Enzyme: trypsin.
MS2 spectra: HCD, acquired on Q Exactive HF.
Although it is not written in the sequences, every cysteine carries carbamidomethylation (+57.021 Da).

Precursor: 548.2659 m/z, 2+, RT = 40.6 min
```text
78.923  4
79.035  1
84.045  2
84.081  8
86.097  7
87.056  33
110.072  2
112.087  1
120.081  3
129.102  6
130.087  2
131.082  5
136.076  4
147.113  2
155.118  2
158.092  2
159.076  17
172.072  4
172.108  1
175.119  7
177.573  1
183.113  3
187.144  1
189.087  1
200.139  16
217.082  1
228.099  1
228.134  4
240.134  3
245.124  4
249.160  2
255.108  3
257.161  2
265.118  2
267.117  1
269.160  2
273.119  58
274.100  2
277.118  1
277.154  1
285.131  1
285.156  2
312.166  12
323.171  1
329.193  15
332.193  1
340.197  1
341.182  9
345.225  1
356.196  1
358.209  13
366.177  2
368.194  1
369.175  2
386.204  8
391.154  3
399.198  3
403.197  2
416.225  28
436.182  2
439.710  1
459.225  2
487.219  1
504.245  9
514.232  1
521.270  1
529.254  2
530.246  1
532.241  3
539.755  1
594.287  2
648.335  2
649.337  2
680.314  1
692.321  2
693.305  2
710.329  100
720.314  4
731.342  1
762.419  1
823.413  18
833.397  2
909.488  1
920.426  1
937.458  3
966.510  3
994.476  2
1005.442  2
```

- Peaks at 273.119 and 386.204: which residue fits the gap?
  Here the gap is 113.085, a match for leucine or isoleucine (L/I) with its residue mass of 113.084.

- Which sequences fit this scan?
  1. TGNIYMSPGR (0.99)

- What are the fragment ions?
  - y1, 175.119
- y3, 329.193
- y4, 416.225
- y6, 710.329
- y7, 823.413
- y8, 937.458
- y9, 994.476
- b2, 159.076
- b3, 273.119
- b4, 386.204
- y1-NH3, 158.092
- y3-NH3, 312.166
- y4-NH3, 399.198
- y5-H2O, 529.254
- y6-H2O, 692.321
- y6-NH3, 693.305
- y8-NH3, 920.426
- b3-H2O, 255.108
- b4-H2O, 368.194
- b4-NH3, 369.175
- b5-NH3, 532.241
- a2, 131.082
- a3, 245.124
- a4, 358.209
- precursor-NH3(2+), 539.755
- internal GN, 172.072
- internal NI-CO, 200.139
- internal NI, 228.134
- internal IY-CO, 249.160
- internal IY, 277.154
- internal GNI, 285.156
- immonium L/I, 86.097
- immonium N, 87.056
- immonium R-NH3, 112.087
- immonium Y, 136.076

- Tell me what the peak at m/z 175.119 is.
  Ion y1 is the peak at m/z 175.119: the last residue (R), charge 1+.

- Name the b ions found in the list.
  b2, b3 and b4.

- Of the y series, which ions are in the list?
  y1, y3, y4, y6, y7, y8 and y9.

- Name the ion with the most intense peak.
  Peak m/z 710.329 -> y6: the last 6 residues (YMSPGR), charge 1+.